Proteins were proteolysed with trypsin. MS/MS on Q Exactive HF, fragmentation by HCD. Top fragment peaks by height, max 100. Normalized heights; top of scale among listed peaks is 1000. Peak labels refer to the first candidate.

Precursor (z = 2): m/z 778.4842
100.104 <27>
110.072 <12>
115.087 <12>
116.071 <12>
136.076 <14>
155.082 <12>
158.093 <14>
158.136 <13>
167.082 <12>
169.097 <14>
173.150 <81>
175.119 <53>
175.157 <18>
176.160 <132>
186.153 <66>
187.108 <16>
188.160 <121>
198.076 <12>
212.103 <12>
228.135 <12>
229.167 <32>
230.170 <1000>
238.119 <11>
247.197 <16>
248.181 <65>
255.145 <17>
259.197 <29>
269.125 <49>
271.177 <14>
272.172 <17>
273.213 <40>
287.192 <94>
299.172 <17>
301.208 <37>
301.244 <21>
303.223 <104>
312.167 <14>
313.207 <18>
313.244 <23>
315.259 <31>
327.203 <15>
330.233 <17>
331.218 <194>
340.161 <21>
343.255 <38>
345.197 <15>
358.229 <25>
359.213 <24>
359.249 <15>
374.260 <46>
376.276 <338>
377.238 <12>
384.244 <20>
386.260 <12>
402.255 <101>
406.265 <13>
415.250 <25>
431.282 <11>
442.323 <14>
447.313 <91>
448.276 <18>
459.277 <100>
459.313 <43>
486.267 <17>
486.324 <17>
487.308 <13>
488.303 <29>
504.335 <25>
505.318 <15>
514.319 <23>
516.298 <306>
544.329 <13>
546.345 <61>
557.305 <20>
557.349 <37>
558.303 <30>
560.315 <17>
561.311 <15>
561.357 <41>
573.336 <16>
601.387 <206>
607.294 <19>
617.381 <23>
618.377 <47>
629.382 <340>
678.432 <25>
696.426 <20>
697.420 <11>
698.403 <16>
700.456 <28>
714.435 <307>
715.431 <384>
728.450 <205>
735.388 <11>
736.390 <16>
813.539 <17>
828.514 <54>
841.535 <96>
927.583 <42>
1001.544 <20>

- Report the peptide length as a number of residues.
  The peptide has 12 residues.

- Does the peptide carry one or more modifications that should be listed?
  Yes, it has a TMT 6/10/11-plex tag on the N-terminus and a TMT 6/10/11-plex tag on K12.

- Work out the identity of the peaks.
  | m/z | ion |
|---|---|
| 155.08 | int. PG |
| 228.14 | int. GGI |
| 230.17 | whole tag |
| 269.13 | int. PGN |
| 299.17 | int. AGGI |
| 303.22 | a1 |
| 327.20 | int. GGIV |
| 331.22 | b1 |
| 340.16 | int. PGNA |
| 359.25 | y1-NH3 |
| 374.26 | a2 |
| 376.28 | y1 |
| 384.24 | b2-H2O |
| 402.26 | b2 |
| 431.28 | a3 |
| 447.31 | y2 |
| 459.28 | b3 |
| 488.30 | a4 |
| 516.30 | b4 |
| 544.33 | y3-NH3 |
| 561.36 | y3 |
| 601.39 | a5 |
| 618.38 | y4 |
| 629.38 | b5 |
| 698.40 | y5-NH3 |
| 700.46 | a6 |
| 715.43 | y5 |
| 728.45 | b6 |
| 813.54 | a7 |
| 828.51 | y6 |
| 841.54 | b7 |
| 927.58 | y7 |

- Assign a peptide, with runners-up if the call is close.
  (tmt)-TAGGIVLPGNAK(tmt)
Reliability: almost certain, 99%

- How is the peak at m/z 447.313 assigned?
  What appears at m/z 447.313 is y2, namely the last 2 residues (AK), charge 1+.

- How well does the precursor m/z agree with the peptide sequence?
  Calculated m/z 778.4822 implies an error of +2.5 ppm.

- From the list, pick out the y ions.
  y1, y2, y3, y4, y5, y6 and y7.

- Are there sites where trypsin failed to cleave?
  Count: 0.